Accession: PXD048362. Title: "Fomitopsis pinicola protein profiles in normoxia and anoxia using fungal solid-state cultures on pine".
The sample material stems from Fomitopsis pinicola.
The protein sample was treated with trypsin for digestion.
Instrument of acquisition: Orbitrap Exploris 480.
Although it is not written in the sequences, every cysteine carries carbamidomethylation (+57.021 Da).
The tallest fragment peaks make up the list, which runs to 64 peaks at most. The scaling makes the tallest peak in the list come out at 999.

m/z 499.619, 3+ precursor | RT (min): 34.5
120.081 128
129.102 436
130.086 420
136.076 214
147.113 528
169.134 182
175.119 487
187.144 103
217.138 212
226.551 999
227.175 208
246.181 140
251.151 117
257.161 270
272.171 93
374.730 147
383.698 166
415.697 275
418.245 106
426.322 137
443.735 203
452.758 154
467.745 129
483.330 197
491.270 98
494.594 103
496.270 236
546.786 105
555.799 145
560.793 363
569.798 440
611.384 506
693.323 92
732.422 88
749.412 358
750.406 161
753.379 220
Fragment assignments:
ion	m/z
y1-H2O	129.10
y1-NH3	130.09
y1	147.11
int(LI)	227.18
y2	246.18
int(LH)	251.15
b6++	374.73
b7++	418.25
y8++	443.74
b8-H2O++	452.76
y9-H2O++	491.27
b9-H2O++	496.27
b10-H2O++	560.79
b10++	569.80
b5	611.38
y7	749.41
Best match: RLIDLHSSSEIVK
Probability correct: 0.99
Modified residues: none; Calculated mass: 1495.8358 Da; Bonds covered: 6 of 12; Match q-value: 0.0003; Residues the ladder does not order: R1-L5, S8-E10